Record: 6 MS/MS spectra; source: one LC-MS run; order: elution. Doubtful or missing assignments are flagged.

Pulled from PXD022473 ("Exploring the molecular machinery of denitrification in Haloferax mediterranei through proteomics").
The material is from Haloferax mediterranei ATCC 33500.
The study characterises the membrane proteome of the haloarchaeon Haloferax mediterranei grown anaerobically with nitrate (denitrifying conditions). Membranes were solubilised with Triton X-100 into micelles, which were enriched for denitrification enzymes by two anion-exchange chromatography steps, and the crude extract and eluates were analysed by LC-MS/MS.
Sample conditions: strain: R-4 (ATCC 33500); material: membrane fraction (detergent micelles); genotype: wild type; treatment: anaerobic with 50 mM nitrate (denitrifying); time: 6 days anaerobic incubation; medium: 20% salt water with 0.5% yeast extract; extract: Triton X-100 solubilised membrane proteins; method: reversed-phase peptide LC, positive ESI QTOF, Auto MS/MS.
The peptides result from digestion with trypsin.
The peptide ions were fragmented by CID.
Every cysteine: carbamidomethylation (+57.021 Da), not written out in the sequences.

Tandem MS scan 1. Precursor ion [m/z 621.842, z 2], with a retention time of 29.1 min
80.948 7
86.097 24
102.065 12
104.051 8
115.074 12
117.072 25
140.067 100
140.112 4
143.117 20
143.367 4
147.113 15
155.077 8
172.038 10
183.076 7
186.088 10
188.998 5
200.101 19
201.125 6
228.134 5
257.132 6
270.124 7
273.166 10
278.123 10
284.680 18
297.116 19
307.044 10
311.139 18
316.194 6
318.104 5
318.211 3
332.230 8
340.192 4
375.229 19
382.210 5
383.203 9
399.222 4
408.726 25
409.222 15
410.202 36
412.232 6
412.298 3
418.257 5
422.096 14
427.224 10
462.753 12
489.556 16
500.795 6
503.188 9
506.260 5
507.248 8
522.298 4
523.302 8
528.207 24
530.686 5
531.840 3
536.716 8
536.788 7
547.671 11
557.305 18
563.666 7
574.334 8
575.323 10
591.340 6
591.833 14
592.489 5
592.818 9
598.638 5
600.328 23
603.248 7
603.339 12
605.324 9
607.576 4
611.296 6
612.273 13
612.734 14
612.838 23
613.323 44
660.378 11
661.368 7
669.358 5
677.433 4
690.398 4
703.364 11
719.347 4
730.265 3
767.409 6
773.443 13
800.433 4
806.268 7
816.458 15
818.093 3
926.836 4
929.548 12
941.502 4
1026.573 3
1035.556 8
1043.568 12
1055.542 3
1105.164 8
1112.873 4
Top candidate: QANIIEAQGK(+43.01)K 0.85; else something else 0.15
Formula: C52H91N17O18 | Share of listed intensity explained: 32% | Backbone bonds with an ion: 8 of 10
What each peak is: 613.323 -> precursor-NH3²⁺; 410.202 -> b4-NH3; 408.726 -> y7²⁺; 86.097 -> imm. L/I; 612.838 -> precursor-H2O²⁺; 375.229 -> y3; 200.101 -> b2; 297.116 -> b3-NH3; 557.305 -> y5-NH3; 147.113 -> y1; 409.222 -> b4-H2O; 816.458 -> y7; 929.548 -> y8; 1043.568 -> y9; 703.364 -> y6; 427.224 -> b4; 574.334 -> y5; 183.076 -> b2-NH3; 669.358 -> b6; 522.298 -> y9²⁺; 1026.573 -> y9-NH3; 318.211 -> y2

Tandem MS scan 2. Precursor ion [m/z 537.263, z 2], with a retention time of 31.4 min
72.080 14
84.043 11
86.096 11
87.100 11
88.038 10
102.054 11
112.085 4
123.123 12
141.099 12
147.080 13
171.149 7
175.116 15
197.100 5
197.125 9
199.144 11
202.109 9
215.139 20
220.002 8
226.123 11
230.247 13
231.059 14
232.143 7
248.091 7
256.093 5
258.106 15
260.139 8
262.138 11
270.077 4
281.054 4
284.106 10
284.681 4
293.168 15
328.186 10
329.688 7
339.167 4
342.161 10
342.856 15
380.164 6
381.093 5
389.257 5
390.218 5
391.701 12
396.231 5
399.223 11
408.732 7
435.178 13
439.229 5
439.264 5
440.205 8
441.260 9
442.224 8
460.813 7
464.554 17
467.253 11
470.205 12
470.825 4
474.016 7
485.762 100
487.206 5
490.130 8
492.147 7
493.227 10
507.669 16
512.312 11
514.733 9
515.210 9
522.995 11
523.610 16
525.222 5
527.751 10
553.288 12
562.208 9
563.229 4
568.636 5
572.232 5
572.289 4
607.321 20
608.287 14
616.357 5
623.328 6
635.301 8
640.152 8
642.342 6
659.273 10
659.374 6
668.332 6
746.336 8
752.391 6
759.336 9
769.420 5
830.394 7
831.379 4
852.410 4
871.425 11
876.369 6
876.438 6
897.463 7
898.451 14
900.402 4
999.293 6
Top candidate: VVELAEQGND 0.30; else something else 0.70
What each peak is: 231.059 -> y2-NH3; 72.080 -> imm. V; 86.096 -> imm. L/I; 199.144 -> b2; 512.312 -> b5; 88.038 -> imm. D; 328.186 -> b3; 562.208 -> y5; 746.336 -> y7; 248.091 -> y2; 171.149 -> a2; 752.391 -> b7-NH3; 623.328 -> b6-H2O; 769.420 -> b7

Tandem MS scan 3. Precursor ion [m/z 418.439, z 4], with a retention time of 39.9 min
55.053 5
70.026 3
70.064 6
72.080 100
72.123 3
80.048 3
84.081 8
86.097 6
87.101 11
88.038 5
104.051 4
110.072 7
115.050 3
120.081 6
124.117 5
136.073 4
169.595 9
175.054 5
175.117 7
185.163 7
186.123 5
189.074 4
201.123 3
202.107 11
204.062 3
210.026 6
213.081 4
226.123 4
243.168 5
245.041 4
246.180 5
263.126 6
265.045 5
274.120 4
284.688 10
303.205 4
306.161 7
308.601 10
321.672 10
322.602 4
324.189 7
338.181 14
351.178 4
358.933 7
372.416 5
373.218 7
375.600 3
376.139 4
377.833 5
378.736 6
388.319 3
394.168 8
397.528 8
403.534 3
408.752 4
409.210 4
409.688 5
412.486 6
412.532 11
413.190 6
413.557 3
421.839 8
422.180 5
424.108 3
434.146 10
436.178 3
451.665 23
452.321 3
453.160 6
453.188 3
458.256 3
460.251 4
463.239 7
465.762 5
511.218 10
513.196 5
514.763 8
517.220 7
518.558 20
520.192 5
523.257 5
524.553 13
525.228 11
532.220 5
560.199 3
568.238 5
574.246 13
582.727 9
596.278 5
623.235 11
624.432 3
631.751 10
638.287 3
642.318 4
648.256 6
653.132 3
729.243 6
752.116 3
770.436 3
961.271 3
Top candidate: VNHATFVPENDAYR + a potassium ion in place of a proton (+37.956 Da) (site open) 0.90
What each peak is: 72.080 -> imm. V; 451.665 -> y7²⁺; 338.181 -> y2; 574.246 -> b10²⁺; 524.553 -> y13³⁺; 623.235 -> b11-NH3²⁺; 631.751 -> b11²⁺; 169.595 -> y2²⁺; 175.117 -> y1; 110.072 -> imm. H; 517.220 -> b9²⁺; 70.064 -> imm. P; 120.081 -> imm. F; 88.038 -> imm. D; 523.257 -> b5; 186.123 -> a2; 409.210 -> y3; 136.073 -> imm. Y; 351.178 -> b3; 638.287 -> y5

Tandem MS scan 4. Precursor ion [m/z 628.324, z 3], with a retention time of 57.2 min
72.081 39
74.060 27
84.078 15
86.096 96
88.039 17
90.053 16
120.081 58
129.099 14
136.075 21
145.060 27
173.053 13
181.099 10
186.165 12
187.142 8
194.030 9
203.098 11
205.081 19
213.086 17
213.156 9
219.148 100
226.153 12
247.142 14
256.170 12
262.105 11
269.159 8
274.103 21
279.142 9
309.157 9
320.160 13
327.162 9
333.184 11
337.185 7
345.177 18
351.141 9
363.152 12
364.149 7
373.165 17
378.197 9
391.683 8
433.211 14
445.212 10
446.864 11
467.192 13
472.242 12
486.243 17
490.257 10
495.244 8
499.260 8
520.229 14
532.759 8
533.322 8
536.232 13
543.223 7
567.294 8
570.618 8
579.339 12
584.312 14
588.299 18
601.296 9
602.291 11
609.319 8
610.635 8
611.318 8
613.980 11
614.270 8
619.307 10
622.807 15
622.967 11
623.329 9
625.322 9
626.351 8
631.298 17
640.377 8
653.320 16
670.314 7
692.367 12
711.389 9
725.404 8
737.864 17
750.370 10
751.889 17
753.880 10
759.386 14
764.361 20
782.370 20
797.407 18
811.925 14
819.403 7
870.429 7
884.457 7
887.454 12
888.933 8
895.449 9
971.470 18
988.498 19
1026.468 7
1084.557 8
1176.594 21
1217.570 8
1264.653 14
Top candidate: VFTDGVYITQKPK(+43.01)TGDA 0.60; else VFTDGVYITQK(+43.01)PKTGDA 0.30
Positional isomers that this scan does not fully resolve.
What each peak is (first sequence): 219.148 -> a2; 86.096 -> imm. L/I; 120.081 -> imm. F; 72.081 -> imm. V; 74.060 -> imm. T; 145.060 -> int(DG-CO); 274.103 -> int(TDG); 136.075 -> imm. Y; 764.361 -> b7-H2O; 782.370 -> b7; 205.081 -> y2; 988.498 -> y9; 971.470 -> y9-NH3; 631.298 -> y6; 751.889 -> b13-H2O²⁺; 88.039 -> imm. D; 486.243 -> y9-NH3²⁺; 247.142 -> b2; 759.386 -> y7; 1264.653 -> y11; 320.160 -> int(GVY); 173.053 -> int(DG); 226.153 -> int(KP); 363.152 -> y4; 887.454 -> y8; 262.105 -> y3; 445.212 -> b4-H2O; 619.307 -> b6; 601.296 -> b6-H2O; 895.449 -> b8; 614.270 -> y6-NH3; 1084.557 -> y10-NH3; 269.159 -> int(PK(+43.01)); 888.933 -> b16-NH3²⁺; 364.149 -> int(FTD); 870.429 -> y8-NH3

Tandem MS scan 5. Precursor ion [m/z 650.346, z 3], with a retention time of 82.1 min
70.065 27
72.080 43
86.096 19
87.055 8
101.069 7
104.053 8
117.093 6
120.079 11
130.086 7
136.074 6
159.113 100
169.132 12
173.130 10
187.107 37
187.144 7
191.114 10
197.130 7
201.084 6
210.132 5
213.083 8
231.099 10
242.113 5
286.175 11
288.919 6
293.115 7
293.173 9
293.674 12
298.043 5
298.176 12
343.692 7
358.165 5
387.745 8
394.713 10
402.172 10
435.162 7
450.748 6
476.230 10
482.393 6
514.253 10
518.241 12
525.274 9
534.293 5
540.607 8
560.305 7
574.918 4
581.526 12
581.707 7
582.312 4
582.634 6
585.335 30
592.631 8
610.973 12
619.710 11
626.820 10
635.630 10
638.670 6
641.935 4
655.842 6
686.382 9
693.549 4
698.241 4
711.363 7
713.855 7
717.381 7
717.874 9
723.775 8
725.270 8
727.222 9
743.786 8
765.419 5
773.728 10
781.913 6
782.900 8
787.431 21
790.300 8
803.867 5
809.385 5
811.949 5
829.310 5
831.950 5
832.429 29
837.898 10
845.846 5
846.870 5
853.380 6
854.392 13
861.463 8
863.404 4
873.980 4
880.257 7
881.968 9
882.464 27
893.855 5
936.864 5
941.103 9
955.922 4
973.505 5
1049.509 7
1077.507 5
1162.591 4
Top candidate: SVVTESDIPVLTTPIEAR with a sodium ion in place of a proton (+21.982 Da) (unlocalised) 0.90
What each peak is: 159.113 -> a2; 72.080 -> imm. V; 187.107 -> b2; 585.335 -> y5; 832.429 -> y15²⁺; 70.065 -> imm. P; 787.431 -> y7; 86.096 -> imm. L/I; 286.175 -> b3; 881.968 -> y16²⁺; 293.173 -> y5²⁺; 686.382 -> y6; 1049.509 -> b10; 717.381 -> y13²⁺; 343.692 -> y6²⁺; 781.913 -> y14²⁺; 853.380 -> b8; 358.165 -> y3-NH3; 1162.591 -> b11

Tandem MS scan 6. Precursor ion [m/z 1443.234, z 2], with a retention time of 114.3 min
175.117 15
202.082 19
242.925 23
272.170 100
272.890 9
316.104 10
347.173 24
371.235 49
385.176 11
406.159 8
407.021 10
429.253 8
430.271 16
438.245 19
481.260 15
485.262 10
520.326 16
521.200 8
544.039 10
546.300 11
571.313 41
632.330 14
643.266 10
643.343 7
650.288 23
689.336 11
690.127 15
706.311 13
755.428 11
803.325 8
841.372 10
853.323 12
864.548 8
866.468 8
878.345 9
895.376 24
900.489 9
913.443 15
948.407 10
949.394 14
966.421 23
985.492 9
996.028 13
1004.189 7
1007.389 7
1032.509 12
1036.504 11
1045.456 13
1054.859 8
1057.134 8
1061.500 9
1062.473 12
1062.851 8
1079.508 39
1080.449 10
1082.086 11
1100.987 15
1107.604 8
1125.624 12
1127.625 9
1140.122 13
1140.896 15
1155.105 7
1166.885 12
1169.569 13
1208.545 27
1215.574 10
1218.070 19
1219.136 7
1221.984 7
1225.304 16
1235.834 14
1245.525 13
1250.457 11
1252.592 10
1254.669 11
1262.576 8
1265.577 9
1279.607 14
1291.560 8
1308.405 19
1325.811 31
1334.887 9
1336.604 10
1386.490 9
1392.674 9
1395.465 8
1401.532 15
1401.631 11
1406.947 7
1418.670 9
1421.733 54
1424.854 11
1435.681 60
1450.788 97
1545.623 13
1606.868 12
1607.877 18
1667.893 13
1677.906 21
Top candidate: (+43.01)-FNDEAFKALEAGVPVEEIQAIEAVPR 0.25; else FNDEAFK(+43.01)ALEAGVPVEEIQAIEAVPR 0.10; else something else 0.65
Positional isomers that this scan does not fully resolve.
What each peak is (first sequence): 272.170 -> y2; 1450.788 -> y13; 1435.681 -> b13; 371.235 -> y3; 571.313 -> y5; 1079.508 -> b9; 1208.545 -> b10; 895.376 -> b7; 966.421 -> b8; 1677.906 -> y16; 1607.877 -> y15 M+1; 175.117 -> y1; 949.394 -> b8-NH3; 1279.607 -> b11; 996.028 -> y19²⁺; 1606.868 -> y15; 1125.624 -> y10; 1062.473 -> b9-NH3; 755.428 -> y7; 1254.669 -> y11; 1336.604 -> b12; 948.407 -> b8-H2O; 1061.500 -> b9-H2O; 878.345 -> b7-NH3; 1418.670 -> b13-NH3; 866.468 -> y8-NH3; 1262.576 -> b11-NH3; 1107.604 -> y10-H2O